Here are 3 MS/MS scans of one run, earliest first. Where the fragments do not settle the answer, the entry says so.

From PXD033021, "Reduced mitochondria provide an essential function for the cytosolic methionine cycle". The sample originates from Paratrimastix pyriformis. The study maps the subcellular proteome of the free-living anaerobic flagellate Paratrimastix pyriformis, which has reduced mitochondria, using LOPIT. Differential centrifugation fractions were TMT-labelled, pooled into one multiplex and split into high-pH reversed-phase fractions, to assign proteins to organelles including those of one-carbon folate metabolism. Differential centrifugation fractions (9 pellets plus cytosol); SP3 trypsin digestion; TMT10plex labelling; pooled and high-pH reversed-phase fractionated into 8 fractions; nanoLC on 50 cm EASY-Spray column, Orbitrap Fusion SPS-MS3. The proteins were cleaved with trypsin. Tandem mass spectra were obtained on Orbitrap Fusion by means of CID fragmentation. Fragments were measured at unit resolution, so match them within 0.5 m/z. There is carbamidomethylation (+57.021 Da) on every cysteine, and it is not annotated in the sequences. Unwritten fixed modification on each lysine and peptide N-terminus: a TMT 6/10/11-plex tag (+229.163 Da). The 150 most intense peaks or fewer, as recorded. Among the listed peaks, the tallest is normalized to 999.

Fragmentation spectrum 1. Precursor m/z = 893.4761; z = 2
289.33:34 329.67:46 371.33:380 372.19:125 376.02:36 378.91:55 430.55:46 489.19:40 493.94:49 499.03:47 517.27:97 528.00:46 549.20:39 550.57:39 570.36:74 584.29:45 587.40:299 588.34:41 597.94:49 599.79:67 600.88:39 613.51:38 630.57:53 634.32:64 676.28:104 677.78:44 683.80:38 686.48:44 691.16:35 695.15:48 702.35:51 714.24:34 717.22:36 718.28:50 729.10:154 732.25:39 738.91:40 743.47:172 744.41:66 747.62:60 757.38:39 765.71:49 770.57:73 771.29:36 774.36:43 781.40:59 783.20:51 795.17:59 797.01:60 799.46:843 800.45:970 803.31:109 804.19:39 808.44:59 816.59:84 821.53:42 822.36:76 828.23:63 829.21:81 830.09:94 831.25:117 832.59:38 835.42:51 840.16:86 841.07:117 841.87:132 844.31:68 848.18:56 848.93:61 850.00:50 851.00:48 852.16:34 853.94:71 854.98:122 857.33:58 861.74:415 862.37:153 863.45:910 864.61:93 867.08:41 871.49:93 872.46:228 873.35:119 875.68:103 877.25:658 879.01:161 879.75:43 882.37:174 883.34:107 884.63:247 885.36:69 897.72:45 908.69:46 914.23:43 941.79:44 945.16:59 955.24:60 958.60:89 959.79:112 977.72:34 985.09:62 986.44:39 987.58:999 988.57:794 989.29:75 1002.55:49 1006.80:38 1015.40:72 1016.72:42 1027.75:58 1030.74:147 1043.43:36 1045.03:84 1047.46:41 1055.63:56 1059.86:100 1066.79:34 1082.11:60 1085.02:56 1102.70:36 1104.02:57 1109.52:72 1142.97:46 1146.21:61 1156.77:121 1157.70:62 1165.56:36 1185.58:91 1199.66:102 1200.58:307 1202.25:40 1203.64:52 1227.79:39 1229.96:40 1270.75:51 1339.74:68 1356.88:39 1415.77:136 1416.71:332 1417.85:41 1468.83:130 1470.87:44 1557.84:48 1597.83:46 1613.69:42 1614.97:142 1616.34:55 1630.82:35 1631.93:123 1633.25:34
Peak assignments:
371.33 y3 +PVR
587.40 y5 +TD
702.35 y6 +D
799.46 y7 +P
1043.43 y9 +ED
1156.77 y10 +L
517.27 b3 +SLS
630.57 b4 +L
743.47 b5 +L
872.46 b6 +E
987.58 b7 +D
1199.66 b9 +PD
1415.77 b11 +TD
781.40 y7-H2O
289.33 a1
884.63 parent-H2O++
372.19 y3 iso1
588.34 y5 iso1
744.41 b5 iso1
873.35 b6 iso1
988.57 b7 iso1
1157.70 y10 iso1
Top hit: SLSLLEDPDTDPVR (prob. 95%)
Elemental formula: C74[13C]4H129N18[15N]O28; Mass error: +1.0 ppm; Protein: Deoxynucleoside triphosphate triphosphohydrolase SAMHD1 (PAPYR_517, A0ABQ8UY94); Species: Paratrimastix pyriformis

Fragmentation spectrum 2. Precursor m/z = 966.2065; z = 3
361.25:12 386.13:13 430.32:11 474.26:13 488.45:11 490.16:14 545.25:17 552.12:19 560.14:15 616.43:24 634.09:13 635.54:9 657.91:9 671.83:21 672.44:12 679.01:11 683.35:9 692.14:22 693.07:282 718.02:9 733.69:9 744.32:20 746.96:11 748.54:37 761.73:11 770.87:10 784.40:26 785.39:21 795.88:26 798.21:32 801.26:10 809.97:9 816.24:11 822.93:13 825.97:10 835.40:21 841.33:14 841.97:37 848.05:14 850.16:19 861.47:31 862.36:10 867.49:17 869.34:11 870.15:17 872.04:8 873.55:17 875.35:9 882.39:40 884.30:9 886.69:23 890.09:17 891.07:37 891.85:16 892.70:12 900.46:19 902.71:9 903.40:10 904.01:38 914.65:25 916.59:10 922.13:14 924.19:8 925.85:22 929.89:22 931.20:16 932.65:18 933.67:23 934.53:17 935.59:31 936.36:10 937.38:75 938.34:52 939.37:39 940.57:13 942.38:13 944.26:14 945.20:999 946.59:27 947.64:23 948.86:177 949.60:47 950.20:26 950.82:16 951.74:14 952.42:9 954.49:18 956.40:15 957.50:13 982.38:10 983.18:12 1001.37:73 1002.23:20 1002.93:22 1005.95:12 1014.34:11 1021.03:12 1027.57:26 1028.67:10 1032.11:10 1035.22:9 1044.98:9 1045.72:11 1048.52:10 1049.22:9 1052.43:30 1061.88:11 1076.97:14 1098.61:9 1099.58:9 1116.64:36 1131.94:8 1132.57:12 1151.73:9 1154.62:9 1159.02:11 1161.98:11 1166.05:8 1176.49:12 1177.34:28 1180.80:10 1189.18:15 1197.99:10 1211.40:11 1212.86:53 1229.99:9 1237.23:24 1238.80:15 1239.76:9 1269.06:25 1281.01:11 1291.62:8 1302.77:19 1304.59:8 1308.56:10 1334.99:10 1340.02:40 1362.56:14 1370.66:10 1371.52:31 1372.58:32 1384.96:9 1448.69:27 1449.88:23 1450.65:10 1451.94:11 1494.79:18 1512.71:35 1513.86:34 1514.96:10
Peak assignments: no ion series assigned
Top hit: none found

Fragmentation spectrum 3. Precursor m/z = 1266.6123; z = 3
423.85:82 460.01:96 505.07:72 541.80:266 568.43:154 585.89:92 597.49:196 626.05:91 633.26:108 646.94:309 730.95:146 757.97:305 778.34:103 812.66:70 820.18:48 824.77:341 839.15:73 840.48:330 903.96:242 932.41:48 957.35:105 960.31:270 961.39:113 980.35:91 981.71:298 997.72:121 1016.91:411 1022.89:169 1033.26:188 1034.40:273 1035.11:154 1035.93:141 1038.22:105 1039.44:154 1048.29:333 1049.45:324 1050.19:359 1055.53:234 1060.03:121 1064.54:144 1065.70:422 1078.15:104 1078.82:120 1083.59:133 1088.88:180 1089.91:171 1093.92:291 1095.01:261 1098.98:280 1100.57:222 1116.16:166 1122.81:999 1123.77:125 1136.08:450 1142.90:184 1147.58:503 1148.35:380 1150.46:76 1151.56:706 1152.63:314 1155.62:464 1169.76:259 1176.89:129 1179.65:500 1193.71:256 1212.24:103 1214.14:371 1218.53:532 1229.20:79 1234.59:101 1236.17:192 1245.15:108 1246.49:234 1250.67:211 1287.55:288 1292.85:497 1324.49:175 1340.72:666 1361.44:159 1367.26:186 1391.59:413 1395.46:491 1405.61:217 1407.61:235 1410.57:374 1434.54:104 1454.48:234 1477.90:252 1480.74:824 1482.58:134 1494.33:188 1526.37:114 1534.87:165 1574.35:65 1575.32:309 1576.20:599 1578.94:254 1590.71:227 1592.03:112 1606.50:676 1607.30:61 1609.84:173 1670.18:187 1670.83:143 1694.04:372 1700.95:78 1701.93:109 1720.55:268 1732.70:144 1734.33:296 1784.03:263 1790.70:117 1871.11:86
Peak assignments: no ion series assigned
Top hit: no confident match